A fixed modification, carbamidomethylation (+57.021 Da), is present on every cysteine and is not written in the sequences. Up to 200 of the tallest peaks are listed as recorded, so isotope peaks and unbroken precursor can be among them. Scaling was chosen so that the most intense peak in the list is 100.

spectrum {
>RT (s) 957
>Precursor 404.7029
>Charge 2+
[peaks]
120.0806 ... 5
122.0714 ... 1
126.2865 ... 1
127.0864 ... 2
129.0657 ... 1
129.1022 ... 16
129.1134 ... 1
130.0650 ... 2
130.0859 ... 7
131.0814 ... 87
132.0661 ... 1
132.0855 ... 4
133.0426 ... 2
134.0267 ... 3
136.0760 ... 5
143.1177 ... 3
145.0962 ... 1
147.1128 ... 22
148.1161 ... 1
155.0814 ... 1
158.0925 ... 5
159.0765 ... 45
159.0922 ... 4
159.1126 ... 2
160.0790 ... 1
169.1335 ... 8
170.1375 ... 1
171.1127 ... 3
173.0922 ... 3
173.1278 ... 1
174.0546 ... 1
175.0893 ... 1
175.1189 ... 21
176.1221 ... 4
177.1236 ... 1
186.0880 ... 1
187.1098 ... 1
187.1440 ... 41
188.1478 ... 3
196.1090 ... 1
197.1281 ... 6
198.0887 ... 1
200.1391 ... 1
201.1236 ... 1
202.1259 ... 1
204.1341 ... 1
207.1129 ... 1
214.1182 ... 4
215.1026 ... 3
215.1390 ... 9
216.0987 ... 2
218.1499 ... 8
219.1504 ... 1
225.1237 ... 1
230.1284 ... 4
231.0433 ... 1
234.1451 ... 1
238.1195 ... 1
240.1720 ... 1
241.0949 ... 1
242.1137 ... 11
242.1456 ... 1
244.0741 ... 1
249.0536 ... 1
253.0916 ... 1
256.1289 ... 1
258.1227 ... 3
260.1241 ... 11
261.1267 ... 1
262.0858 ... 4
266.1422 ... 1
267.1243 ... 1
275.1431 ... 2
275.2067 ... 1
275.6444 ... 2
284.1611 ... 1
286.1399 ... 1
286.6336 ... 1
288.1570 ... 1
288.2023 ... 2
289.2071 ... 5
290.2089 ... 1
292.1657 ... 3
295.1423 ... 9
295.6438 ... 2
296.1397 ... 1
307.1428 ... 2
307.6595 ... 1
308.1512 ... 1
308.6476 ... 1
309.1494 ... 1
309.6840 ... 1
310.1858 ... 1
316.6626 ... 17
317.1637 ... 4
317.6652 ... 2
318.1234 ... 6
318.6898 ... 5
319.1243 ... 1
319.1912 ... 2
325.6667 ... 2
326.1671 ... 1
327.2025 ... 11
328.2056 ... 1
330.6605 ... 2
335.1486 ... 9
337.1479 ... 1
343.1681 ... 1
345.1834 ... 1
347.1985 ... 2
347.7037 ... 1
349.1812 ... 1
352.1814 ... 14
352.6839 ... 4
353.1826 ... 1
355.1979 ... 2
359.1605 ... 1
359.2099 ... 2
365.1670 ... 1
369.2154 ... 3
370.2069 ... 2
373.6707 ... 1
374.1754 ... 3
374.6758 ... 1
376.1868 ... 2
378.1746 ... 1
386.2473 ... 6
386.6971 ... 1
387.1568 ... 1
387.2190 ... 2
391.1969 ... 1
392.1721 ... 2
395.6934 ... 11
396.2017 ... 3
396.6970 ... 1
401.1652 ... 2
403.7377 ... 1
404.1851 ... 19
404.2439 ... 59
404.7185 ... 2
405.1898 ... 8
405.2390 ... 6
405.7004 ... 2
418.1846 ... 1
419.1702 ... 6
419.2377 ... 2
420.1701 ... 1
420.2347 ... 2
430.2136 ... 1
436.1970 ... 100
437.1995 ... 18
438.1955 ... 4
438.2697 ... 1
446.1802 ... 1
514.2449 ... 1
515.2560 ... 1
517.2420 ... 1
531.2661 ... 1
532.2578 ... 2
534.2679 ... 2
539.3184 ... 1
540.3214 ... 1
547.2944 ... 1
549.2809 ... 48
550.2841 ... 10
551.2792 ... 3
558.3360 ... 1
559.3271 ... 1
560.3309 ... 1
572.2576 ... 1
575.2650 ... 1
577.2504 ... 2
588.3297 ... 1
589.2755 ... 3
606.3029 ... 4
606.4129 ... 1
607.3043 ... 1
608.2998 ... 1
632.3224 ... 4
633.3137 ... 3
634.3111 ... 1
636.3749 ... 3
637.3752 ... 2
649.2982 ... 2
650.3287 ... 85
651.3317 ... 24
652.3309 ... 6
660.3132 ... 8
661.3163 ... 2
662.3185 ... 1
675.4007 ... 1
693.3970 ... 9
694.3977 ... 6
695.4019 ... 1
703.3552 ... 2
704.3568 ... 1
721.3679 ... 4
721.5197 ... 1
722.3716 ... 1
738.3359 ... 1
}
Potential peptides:
  SATITCR 0.99
Mods: only the fixed ones
Chemical formula: C31H57N11O12S
Calculated mass: 807.3909 Da
Precursor error: +0.4 ppm
Explained intensity: 62%
Bonds covered: 6 of 6
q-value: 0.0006
Residues whose order the peaks leave open: none
Matched peaks:
m/z 436.20: y3
m/z 131.08: a2
m/z 650.33: y5
m/z 549.28: y4
m/z 159.08: b2
m/z 187.14: TI-CO internal
m/z 651.33: y5 13C
m/z 175.12: y1
m/z 437.20: y3 13C
m/z 316.66: y5-H2O 2+
m/z 352.18: y6-H2O 2+
m/z 242.11: b3-H2O
m/z 395.69: prec-H2O 2+
m/z 260.12: b3
m/z 550.28: y4 13C
m/z 215.14: TI internal
m/z 335.15: y2
m/z 197.13: TI-H2O internal
m/z 419.17: y3-NH3
m/z 652.33: y5 13C2
m/z 318.12: y2-NH3
m/z 158.09: y1-NH3
m/z 317.16: y5-H2O 2+ 13C
m/z 176.12: y1 13C
m/z 632.32: y5-H2O
m/z 352.68: y6-H2O 2+ 13C
m/z 132.09: a2 13C
m/z 262.09: TC internal
m/z 721.37: y6
m/z 188.15: TI-CO internal 13C
m/z 173.09: AT internal
m/z 355.20: b4-H2O
m/z 275.14: y4 2+
m/z 703.36: y6-H2O
m/z 317.67: y5-H2O 2+ 13C2
m/z 133.04: imm C(cam)
m/z 325.67: y5 2+
m/z 532.26: y4-NH3
m/z 145.10: AT-CO internal
m/z 704.36: y6-H2O 13C
m/z 261.13: b3 13C
m/z 531.27: y4-H2O
m/z 420.17: y3-NH3 13C
m/z 177.12: y1 13C2
m/z 722.37: y6 13C
m/z 160.08: b2 13C
m/z 244.07: TC-H2O internal
m/z 266.14: y4-H2O 2+
m/z 319.12: y2-NH3 13C
m/z 353.18: y6-H2O 2+ 13C2
m/z 155.08: AT-H2O internal
m/z 326.17: y5 2+ 13C
m/z 418.18: y3-H2O
m/z 129.11: imm R

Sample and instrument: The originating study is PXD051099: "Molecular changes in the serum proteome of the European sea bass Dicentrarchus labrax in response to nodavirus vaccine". In terms of species, the sample is from Dicentrarchus labrax. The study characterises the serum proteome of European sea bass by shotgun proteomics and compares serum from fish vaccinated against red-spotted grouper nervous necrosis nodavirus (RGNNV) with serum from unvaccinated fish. Sample details: material: blood serum. For digestion, trypsin was used. Instrument for these spectra: Orbitrap Exploris 480.